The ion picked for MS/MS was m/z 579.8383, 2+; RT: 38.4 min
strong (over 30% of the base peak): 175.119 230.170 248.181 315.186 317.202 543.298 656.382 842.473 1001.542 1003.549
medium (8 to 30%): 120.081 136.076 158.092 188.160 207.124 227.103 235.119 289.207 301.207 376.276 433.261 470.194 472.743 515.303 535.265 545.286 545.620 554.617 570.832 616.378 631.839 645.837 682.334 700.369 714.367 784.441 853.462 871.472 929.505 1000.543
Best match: (tmt)-SPELQSLR
ID confidence: 99%
Also possible: none
Modifications: a TMT 6/10/11-plex tag on the N-terminus
Elemental formula: C47[13C]4H88N13[15N]O16
Precursor mass error: +1.1 ppm
Intensity explained: 45%
Protein: Unc-13, isoform E (unc-13, H9XVP2)
Residues: 2972-2979
Species: Drosophila melanogaster
Observed mass: 1157.662 Da
Peaks accounted for:
175.119,y1
616.378,y5
842.473,y7
317.202,b1
543.298,b3
656.382,b4
784.441,b5
871.472,b6
158.092,y1-NH3
853.462,b6-H2O
289.207,a1
515.303,a3
570.832,precursor-H2O 2+
230.170,cleaved tag

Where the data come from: Sample organism: Drosophila melanogaster. Sample conditions: run type: fraction series; strain: w1118; material: thorax (skeletal muscle), male; mixed conditions: age 1 week and 8 weeks; fraction: 13. Protease: trypsin. Mass spectrometer: Orbitrap Fusion. Fragmentation method: HCD.